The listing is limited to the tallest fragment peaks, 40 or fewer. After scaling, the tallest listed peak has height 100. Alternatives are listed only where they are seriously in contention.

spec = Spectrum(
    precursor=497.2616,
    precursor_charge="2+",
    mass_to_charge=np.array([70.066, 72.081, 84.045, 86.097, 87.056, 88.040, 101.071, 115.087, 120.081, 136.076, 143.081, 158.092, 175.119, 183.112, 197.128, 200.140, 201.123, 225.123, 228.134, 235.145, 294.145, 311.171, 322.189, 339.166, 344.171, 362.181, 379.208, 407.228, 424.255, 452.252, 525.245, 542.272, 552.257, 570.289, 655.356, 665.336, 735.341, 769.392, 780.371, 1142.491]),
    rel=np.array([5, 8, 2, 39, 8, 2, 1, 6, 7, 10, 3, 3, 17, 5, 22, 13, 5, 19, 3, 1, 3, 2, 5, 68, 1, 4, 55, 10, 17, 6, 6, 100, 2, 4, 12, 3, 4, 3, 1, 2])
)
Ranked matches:
1) [-17.0265]-QLNIYGFR	near certain, 99%
Mods: cyclisation to pyroglutamate on the N-terminus
Error: +0.7 ppm
Explained intensity: 87%
Backbone bonds with an ion: 6 of 7
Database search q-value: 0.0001
From protein: Heat stress transcription factor A-8 (HSFA8, Q9S7U5)
Location: 75-82
Order not fixed by the main ion series: Q1-L2
Annotation: 84.045 is a(1), 86.097 is imm(L/I), 87.056 is imm(N), 101.071 is imm(Q), 120.081 is imm(F), 136.076 is imm(Y), 158.092 is y(1)-NH3, 175.119 is y(1), 197.128 is a(2), 200.140 is internal LN-CO, 225.123 is b(2), 228.134 is internal LN, 311.171 is a(3), 322.189 is y(2), 339.166 is b(3), 362.181 is y(3)-NH3, 379.208 is y(3), 424.255 is a(4), 452.252 is b(4), 525.245 is y(4)-NH3, 542.272 is y(4), 655.356 is y(5), 769.392 is y(6)

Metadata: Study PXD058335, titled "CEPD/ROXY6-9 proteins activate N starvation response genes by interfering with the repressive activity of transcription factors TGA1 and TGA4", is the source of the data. The specimen is from Arabidopsis thaliana. Sample conditions: strain: Col-0; material: root; treatment: biotin 150 µM, 1 h; extract: streptavidin pull-down of biotinylated proteins. Proteins were subjected to digestion with trypsin. Analysis was carried out on Q Exactive HF. Processing: isotope clusters collapsed and converted to charge 1; other peaks left as measured.